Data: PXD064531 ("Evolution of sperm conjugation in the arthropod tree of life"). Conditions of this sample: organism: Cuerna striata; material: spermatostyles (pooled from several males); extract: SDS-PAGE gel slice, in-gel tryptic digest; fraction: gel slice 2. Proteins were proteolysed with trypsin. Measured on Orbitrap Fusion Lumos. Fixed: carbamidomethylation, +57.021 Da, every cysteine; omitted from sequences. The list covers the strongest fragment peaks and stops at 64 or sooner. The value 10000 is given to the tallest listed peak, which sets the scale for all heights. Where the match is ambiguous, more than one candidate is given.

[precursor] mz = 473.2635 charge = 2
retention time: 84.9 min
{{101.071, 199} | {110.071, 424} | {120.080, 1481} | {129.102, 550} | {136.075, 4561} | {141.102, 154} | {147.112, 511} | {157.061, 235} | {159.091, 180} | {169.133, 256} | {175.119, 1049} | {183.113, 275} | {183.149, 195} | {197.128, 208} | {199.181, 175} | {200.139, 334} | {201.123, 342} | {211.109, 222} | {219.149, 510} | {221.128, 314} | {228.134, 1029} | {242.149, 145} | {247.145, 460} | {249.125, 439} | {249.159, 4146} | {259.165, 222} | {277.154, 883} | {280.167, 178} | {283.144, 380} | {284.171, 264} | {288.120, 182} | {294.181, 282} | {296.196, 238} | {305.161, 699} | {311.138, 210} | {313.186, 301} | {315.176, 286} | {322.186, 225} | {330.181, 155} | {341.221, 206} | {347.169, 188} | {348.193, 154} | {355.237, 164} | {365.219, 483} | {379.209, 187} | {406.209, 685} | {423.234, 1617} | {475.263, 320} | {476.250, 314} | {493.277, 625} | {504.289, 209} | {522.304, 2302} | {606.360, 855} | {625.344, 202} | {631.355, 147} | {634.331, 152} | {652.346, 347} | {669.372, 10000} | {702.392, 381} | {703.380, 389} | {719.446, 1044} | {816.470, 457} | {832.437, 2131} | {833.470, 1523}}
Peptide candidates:
- LYFVTFR (confidence 0.99)
Calculated mass: 944.5120 Da
Error: +0.5 ppm
Share of listed intensity explained: 68%
Bond coverage: 6 of 6
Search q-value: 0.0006
Measured neutral mass: 944.512 Da
Peak labels: 175.119 [y1]; 322.186 [y2]; 423.234 [y3]; 522.304 [y4]; 669.372 [y5]; 832.437 [y6]; 277.154 [b2]; 305.161 [y2-NH3]; 504.289 [y4-H2O]; 652.346 [y5-NH3]; 406.209 [b3-H2O]; 249.159 [a2]; 183.113 [VT-H2O internal]; 201.123 [VT internal]; 219.149 [FV-CO internal]; 247.145 [FV internal]; 283.144 [YF-CO internal]; 311.138 [YF internal]; 330.181 [FVT-H2O internal]; 348.193 [FVT internal]; 120.080 [immonium F]; 136.075 [immonium Y]
Probably mixed in: INILQAFK (2+, m/z 473.79): 147.112 [y1]; 228.134 [b2]; 294.181 [y2]; 365.219 [y3]; 493.277 [y4]; 606.360 [y5]; 719.446 [y6]